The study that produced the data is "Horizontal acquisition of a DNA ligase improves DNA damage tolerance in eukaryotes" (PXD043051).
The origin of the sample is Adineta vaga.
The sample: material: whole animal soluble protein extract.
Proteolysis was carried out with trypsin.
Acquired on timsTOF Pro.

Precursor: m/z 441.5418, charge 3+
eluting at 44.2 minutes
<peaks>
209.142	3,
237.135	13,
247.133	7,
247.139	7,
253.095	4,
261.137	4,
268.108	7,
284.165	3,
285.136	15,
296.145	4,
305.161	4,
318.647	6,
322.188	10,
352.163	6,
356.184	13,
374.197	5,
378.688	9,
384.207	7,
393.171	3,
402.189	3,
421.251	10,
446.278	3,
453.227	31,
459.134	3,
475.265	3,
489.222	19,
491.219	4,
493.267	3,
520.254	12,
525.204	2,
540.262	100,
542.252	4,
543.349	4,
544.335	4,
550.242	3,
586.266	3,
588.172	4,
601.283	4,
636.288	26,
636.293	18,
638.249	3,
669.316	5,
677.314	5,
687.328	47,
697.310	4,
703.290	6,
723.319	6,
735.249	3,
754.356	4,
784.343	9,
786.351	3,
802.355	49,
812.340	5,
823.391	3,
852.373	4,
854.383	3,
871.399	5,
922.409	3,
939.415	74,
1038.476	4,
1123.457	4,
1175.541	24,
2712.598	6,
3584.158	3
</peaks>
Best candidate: FHVHDFSMFR
Posterior probability: 99%
PTMs: none | Precursor error: +0.7 ppm | Backbone bonds with an ion: 8 of 9 | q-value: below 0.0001 | Precursor neutral mass: 1321.604 Da | Stretches of unproven order: F9-R10
Fragment annotation: 540.262 -> y4 | 939.415 -> y7 | 802.355 -> y6 | 687.328 -> y5 | 453.227 -> y3 | 636.288 -> b5 | 1175.541 -> y9 | 489.222 -> internal HVHD | 285.136 -> b2 | 237.135 -> internal HV | 322.188 -> y2 | 784.343 -> y6-H2O | 384.207 -> b3 | 318.647 -> b5²⁺ | 352.163 -> internal VHD | 669.316 -> y5-H2O | 374.197 -> internal HVH | 305.161 -> y2-NH3 | 1038.476 -> y8 | 852.373 -> b7-H2O | 261.137 -> b4²⁺ | 253.095 -> internal HD | 393.171 -> y6-NH3²⁺ | 209.142 -> internal HV-CO